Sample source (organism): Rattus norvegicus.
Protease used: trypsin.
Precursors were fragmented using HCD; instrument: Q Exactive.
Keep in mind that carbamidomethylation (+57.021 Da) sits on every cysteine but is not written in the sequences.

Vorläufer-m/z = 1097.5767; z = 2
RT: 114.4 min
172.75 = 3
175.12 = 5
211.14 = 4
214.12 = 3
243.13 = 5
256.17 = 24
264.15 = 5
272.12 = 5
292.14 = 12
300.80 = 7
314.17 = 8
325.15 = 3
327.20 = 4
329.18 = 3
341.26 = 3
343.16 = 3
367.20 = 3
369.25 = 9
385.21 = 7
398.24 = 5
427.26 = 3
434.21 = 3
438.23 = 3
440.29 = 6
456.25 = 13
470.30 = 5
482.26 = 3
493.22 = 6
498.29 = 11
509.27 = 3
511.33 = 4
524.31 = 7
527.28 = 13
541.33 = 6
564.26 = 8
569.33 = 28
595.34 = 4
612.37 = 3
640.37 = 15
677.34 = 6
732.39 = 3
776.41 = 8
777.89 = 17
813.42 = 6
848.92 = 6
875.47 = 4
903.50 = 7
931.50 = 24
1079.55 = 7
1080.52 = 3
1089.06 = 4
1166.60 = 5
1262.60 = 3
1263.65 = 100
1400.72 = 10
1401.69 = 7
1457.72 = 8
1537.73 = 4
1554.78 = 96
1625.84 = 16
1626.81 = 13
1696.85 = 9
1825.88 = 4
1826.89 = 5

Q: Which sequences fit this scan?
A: AALLEAAPGHPSGFVVLASCAR
Reliability: 0.99

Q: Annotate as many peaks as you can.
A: 175.12 (y_1), 493.22 (y_4), 564.26 (y_5), 677.34 (y_6), 776.41 (y_7), 875.47 (y_8), 1079.55 (y_10), 1166.60 (y_11), 1263.65 (y_12), 1400.72 (y_13), 1457.72 (y_14), 1554.78 (y_15), 777.89 (y_15^2+), 1625.84 (y_16), 813.42 (y_16^2+), 1696.85 (y_17), 848.92 (y_17^2+), 1825.88 (y_18), 256.17 (b_3), 369.25 (b_4), 498.29 (b_5), 569.33 (b_6), 640.37 (b_7), 931.50 (b_10), 1537.73 (y_15-17), 341.26 (a_4), 470.30 (a_5), 541.33 (a_6), 612.37 (a_7), 903.50 (a_10), 1089.06 (precursor-17^2+), 243.13 (internal-LE), 272.12 (internal-EAA), 292.14 (internal-PGH), 314.17 (internal-LEA), 385.21 (internal-LEAA), 427.26 (internal-ALLE), 1826.89 (y_18 M+1)

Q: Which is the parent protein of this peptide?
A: Sedoheptulokinase (Shpk, A6HGI8), residues 19 to 40; number of other genes with the same peptide: 1.

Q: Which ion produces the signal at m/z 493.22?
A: The peak at m/z 493.22 is assigned to y_4, which represents the last 4 residues (SCAR), charge 1+.